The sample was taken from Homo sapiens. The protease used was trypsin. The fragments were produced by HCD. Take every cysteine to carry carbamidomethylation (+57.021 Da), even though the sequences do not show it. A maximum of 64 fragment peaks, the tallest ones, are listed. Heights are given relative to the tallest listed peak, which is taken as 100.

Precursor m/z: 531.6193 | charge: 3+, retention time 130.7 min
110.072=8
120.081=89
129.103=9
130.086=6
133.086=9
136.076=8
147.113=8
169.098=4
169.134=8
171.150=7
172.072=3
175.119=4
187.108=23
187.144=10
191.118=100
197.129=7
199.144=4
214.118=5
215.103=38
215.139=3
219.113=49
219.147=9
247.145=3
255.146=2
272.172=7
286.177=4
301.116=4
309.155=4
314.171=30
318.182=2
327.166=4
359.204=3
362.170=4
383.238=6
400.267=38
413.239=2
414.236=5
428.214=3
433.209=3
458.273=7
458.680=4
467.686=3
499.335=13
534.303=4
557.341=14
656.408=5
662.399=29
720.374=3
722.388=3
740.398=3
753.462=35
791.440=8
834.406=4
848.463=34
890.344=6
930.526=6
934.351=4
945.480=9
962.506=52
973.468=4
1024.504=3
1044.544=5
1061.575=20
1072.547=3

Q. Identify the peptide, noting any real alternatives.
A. AFVDVVNGEYVPRK - very strong

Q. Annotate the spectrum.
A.
  120.081 Imm-F
  129.103 y1-H2O
  130.086 y1-NH3
  136.076 Imm-Y
  147.113 y1
  169.134 int VP-CO
  171.150 int VV-CO
  172.072 int NG
  187.108 int VD-CO
  191.118 a2
  197.129 int VP
  199.144 int VV
  214.118 int VN
  215.103 int VD
  219.113 b2
  219.147 int FV-CO
  247.145 int FV
  301.116 int NGE
  314.171 int VDV
  318.182 b3
  362.170 int FVD
  383.238 y3-NH3
  400.267 y3
  413.239 int VDVV
  428.214 int DVVN
  433.209 b4
  499.335 y4
  662.399 y5
  791.440 y6
  848.463 y7
  945.480 y8-NH3
  962.506 y8
  1044.544 y9-NH3
  1061.575 y9